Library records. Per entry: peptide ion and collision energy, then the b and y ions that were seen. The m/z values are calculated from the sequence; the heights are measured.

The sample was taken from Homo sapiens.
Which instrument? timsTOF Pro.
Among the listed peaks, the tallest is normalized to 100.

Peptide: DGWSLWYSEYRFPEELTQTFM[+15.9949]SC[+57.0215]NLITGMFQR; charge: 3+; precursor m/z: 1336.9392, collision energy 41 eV
359.135 44 b(3)
450.246 56 y(3)
559.251 58 b(5)
638.308 63 y(5)
739.356 21 y(6)
745.330 58 b(6)
810.870 75 y(13)(2+)
852.440 26 y(7)
965.524 55 y(8)
975.947 68 y(16)(2+)
1029.965 100 b(16)(2+)
1144.518 51 b(18)(2+)

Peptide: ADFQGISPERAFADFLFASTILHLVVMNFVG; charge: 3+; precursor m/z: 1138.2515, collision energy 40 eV
322.176 39 y(3)
436.219 69 y(4)
519.220 31 b(5)
567.260 100 y(5)
586.788 51 b(11)(2+)
632.304 53 b(6)
666.328 47 y(6)
719.336 18 b(7)
753.355 52 b(14)(2+)
826.889 66 b(15)(2+)
878.480 45 y(8)
883.431 59 b(16)(2+)
956.965 49 b(17)(2+)
992.484 23 b(18)(2+)
1036.000 43 b(19)(2+)
1086.523 4 b(20)(2+)
1199.608 41 b(22)(2+)
1324.679 32 b(24)(2+)
1342.755 20 y(12)
1374.213 55 b(25)(2+)
1423.747 28 b(26)(2+)
1505.702 22 b(14)

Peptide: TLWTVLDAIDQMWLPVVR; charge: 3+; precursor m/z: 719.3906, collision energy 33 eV
215.139 20 b(2)
373.256 19 y(3)
385.240 17 y(6)(2+)
401.218 34 b(3)
470.309 46 y(4)
502.266 45 b(4)
583.393 58 y(5)
601.334 21 b(5)
714.419 23 b(6)
769.472 100 y(6)
829.445 32 b(7)
900.483 22 b(8)
900.512 25 y(7)
1013.567 11 b(9)
1028.571 6 y(8)
1128.594 13 b(10)
1143.598 21 y(9)
1256.652 17 b(11)
1442.746 18 y(12)

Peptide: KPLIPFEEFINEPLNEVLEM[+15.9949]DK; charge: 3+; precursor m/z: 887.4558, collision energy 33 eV
409.175 85 y(3)
413.247 84 b(7)(2+)
452.323 56 b(4)
538.218 40 y(4)
602.300 63 y(10)(2+)
607.845 90 b(10)(2+)
651.302 63 y(5)
664.866 53 b(11)(2+)
666.821 83 y(11)(2+)
723.843 52 y(12)(2+)
729.387 56 b(12)(2+)
750.370 49 y(6)
777.914 54 b(13)(2+)
780.385 63 y(13)(2+)
825.487 56 b(7)
834.456 64 b(14)(2+)
879.413 46 y(7)
891.477 69 b(15)(2+)
954.529 45 b(8)
955.999 100 b(16)(2+)
993.456 24 y(8)
1056.496 44 y(17)(2+)
1101.598 6 b(9)
1203.593 22 y(10)
1332.635 58 y(11)
1457.767 37 b(12)

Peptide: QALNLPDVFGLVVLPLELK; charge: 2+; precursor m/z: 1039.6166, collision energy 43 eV
313.187 96 b(3)
427.230 38 b(4)
540.314 97 b(5)
599.376 84 y(5)
712.460 18 y(6)
811.529 56 y(7)
851.462 54 b(8)
998.531 100 b(9)
1080.703 31 y(10)
1227.771 96 y(11)

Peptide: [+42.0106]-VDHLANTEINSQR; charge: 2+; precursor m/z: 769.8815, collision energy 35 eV
394.172 100 b(3)
507.256 67 b(4)
578.293 65 b(5)
617.337 52 y(5)
692.336 49 b(6)
746.379 54 y(6)
922.427 62 b(8)
961.470 27 y(8)
1032.507 50 y(9)

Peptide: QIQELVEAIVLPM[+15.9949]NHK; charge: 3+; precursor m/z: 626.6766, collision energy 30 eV
242.150 35 b(2)
321.655 37 y(5)(2+)
370.208 19 b(3)
378.197 40 y(6)(2+)
398.215 29 y(3)
427.731 47 y(7)(2+)
484.273 36 y(8)(2+)
499.251 23 b(4)
519.792 39 y(9)(2+)
545.250 36 y(4)
584.313 34 y(10)(2+)
612.335 49 b(5)
633.847 34 y(11)(2+)
642.303 100 y(5)
690.389 42 y(12)(2+)
711.404 39 b(6)
754.911 31 y(13)(2+)
755.387 23 y(6)
818.940 33 y(14)(2+)
840.446 52 b(7)
854.455 39 y(7)
866.459 17 b(15)(2+)
911.483 41 b(8)
967.539 29 y(8)
1024.567 18 b(9)
1038.576 14 y(9)
1123.636 13 b(10)
1167.619 8 y(10)
1266.688 29 y(11)

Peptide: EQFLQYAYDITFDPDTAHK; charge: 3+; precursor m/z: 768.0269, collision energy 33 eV
258.108 80 b(2)
284.172 64 y(2)
334.672 42 y(6)(2+)
405.177 47 b(3)
456.257 42 y(4)
516.243 56 y(9)(2+)
518.261 64 b(4)
572.785 65 y(10)(2+)
630.299 60 y(11)(2+)
646.320 66 b(5)
668.336 24 y(6)
711.830 46 y(12)(2+)
747.349 82 y(13)(2+)
783.363 34 y(7)
809.383 65 b(6)
828.881 85 y(14)(2+)
880.420 55 b(7)
892.910 58 y(15)(2+)
930.432 18 y(8)
949.452 13 y(16)(2+)
1022.986 28 y(17)(2+)
1031.479 42 y(9)
1043.483 28 b(8)
1144.563 100 y(10)
1259.590 54 y(11)
1372.642 16 b(11)
1656.754 6 y(14)